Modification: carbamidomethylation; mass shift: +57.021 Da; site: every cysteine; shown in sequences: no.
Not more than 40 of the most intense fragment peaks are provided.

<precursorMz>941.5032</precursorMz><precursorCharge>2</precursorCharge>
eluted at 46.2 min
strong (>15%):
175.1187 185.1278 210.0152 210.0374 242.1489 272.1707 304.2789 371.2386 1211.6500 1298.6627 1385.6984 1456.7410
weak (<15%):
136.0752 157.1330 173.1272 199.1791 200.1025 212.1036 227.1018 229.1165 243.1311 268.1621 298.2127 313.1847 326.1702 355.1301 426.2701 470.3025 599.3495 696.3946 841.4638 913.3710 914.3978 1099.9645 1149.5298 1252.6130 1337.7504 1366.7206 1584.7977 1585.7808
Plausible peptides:
#1 ALLQASSPLCLEEVVPR [secure, 99%]
Modifications: only the fixed ones | Molecular formula: C82H140N22O26S | Precursor error: -5.9 ppm | Bond coverage: 11 of 16 | Source protein: HEAT repeat-containing protein (TGGT1_215040, S7VZF7) | Organism: Toxoplasma gondii | Order not fixed by the main ion series: A1-L2, P8-E12
Matched peaks: 175.1187 is y_1, 272.1707 is y_2, 371.2386 is y_3, 470.3025 is y_4, 599.3495 is y_5, 1211.6500 is y_10, 1298.6627 is y_11, 1385.6984 is y_12, 1456.7410 is y_13, 1584.7977 is y_14, 185.1278 is b_2, 298.2127 is b_3, 426.2701 is b_4, 157.1330 is a_2, 200.1025 is internal QA, 229.1165 is internal EV, 242.1489 is internal LQ, 243.1311 is internal LE, 313.1847 is internal LQA

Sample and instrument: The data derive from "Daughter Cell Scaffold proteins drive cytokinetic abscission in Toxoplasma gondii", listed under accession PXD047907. The sample was prepared from Toxoplasma gondii GT1. Conditions of this sample: material: tachyzoites. Proteolysis was carried out with trypsin. The mass spectrometer used for acquisition was Q Exactive.